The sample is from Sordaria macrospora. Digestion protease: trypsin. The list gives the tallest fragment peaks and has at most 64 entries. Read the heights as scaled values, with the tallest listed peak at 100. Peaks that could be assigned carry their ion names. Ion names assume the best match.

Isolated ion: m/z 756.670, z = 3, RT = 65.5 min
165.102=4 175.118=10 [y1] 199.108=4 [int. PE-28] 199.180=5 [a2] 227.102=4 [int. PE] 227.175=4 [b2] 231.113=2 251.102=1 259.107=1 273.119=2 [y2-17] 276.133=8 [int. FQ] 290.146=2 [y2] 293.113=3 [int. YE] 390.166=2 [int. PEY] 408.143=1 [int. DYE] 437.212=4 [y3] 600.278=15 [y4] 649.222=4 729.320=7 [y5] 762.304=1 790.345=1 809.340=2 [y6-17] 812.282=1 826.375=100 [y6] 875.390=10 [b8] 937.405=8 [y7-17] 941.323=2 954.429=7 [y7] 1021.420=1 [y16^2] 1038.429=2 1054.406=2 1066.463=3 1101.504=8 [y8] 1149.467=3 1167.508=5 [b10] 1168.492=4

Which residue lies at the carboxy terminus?
It is arginine (R).

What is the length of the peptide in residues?
Number of residues: 18.

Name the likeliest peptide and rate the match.
IITGNC(+57.02)TDYEFQPEYFDR [confident]

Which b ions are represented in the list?
b2, b8 and b10.

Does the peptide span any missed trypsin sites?
No.

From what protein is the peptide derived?
Uncharacterized protein (SMACR_04504, A0A8S9A058), residues 243 to 260.

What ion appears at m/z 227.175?
The identity of the m/z 227.175 peak is b2: the first 2 residues (II), charge 1+.